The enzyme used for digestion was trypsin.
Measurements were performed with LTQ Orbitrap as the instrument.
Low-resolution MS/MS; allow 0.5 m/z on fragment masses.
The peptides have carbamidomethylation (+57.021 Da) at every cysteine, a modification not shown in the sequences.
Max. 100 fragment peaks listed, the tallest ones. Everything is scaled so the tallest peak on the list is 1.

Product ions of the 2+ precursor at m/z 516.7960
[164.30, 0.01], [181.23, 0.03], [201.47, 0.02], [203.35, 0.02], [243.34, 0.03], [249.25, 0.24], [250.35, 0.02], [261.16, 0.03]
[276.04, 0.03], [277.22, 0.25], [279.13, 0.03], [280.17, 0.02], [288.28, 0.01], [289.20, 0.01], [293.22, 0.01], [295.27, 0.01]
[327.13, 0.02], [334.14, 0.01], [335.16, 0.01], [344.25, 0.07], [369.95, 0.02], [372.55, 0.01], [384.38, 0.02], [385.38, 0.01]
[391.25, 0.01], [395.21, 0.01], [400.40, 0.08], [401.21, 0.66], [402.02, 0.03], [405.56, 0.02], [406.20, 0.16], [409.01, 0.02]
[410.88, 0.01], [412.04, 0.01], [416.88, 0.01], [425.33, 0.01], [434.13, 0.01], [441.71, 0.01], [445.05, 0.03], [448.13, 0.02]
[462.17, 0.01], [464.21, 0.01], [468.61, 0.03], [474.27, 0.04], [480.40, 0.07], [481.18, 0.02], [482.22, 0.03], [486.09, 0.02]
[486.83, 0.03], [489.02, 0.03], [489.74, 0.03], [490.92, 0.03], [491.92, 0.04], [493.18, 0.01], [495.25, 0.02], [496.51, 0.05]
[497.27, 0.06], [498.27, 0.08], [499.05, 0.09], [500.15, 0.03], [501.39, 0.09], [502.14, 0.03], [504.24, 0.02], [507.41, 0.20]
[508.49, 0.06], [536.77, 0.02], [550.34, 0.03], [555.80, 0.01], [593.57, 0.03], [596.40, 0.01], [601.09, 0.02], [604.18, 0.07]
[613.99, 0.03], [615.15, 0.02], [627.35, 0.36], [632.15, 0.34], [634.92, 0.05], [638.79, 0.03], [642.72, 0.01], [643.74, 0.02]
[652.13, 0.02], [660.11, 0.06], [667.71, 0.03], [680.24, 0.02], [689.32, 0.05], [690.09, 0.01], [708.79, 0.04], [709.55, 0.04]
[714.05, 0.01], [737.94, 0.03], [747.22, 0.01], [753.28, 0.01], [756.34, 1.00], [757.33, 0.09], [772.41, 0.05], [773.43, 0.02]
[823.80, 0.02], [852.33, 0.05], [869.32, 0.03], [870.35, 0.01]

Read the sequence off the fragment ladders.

The neutral mass of the precursor (m/z 516.7960, 2+) is 1031.577 Da.

From a start of water plus a proton (19.018), the y ions read from the C-terminal end:
y? 181.23: +162.21 = a gap (residues unknown)
y? 344.25: +163.02 = Y
y? 401.21: +56.96 = G
y? 627.35: +226.14 = a mass that would fit E + P, or L/I + L/I
y? 756.34: +128.99 = E
Delta mass, final y ion to intact peptide (MH+): 276.24 = a mass that would fit E + F, or E + M(+15.99), or L/I + Y

b series | from N-terminus | start H+ (1.007):
b2 277.22: +276.21 = a mass that would fit E + F, or E + M(+15.99), or L/I + Y
b3 406.20: +128.98 = E
b5 632.15: +225.95 = a mass that would fit E + P, or L/I + L/I
b6 689.32: +57.17 = G
From the final b ion to the full peptide (MH+, water subtracted): 325.25 = a gap (residues unknown)

That gives [276.21]E[225.95]GY[162.21]; these steps do not settle the rest.

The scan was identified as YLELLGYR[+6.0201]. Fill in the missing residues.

- YL: calculated 276.147, observed 276.21
- LL: calculated 226.168, observed 225.95
- R[+6.0201]: calculated 162.121, observed 162.21
Peptide mass: 1031.575 Da (calculated).

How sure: 99%
Peak labels: y1 (181.23), a2 (249.25), b2 (277.22), y2 (344.25), y3 (401.21), y3 13C (402.02), b3 (406.20), y4-NH3 (497.27), b4-H2O (501.39), precursor-H2O²⁺ (507.41), y5 (627.35), b5 (632.15), b6 (689.32), y6 (756.34), y6 13C (757.33)